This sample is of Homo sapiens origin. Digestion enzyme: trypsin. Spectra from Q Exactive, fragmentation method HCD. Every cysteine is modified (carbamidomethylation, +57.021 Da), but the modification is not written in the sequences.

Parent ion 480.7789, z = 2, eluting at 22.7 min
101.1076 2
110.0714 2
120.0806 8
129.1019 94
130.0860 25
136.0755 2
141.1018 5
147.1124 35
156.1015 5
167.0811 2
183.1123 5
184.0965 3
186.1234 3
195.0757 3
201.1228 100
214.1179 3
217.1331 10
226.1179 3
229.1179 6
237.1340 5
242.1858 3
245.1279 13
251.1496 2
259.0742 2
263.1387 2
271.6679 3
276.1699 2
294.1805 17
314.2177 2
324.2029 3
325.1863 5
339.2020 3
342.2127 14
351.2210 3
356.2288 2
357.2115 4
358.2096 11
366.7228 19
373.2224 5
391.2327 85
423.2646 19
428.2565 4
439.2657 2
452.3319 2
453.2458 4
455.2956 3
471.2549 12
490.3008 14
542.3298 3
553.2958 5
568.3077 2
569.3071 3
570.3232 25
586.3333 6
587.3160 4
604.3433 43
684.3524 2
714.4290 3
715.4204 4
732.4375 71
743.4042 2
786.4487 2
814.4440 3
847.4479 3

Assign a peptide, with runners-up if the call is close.
DIKNVPFK
Confidence: 99%

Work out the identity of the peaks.
immonium K = 101.11 | immonium F = 120.08 | y1-H2O = 129.10 | y1-NH3 = 130.09 | y1 = 147.11 | internal NV-CO = 186.12 | a2 = 201.12 | internal NV = 214.12 | internal PF-CO = 217.13 | b2 = 229.12 | internal IK = 242.19 | internal PF = 245.13 | y2-H2O = 276.17 | y2 = 294.18 | b6-H2O++ = 325.19 | b3-H2O = 339.20 | internal KNV = 342.21 | internal IKN = 356.23 | b3 = 357.21 | y6-NH3++ = 358.21 | y6++ = 366.72 | y3-H2O = 373.22 | y3 = 391.23 | y7++ = 423.26 | internal KNVP = 439.27 | b4-H2O = 453.25 | internal IKNV = 455.30 | b4 = 471.25 | y4 = 490.30 | a5 = 542.33 | b5-NH3 = 553.30 | b5 = 570.32 | y5-NH3 = 587.32 | y5 = 604.34 | y6 = 732.44 | a7 = 786.45 | b7 = 814.44

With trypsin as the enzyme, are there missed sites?
Missed cleavage count: 1; located after K3.

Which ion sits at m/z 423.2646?
The ion observed at m/z 423.2646 is y7++. It represents the last 7 residues (IKNVPFK), charge 2+.

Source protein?
Stress-70 protein, mitochondrial (HSPA9, P38646), residues 136 to 143.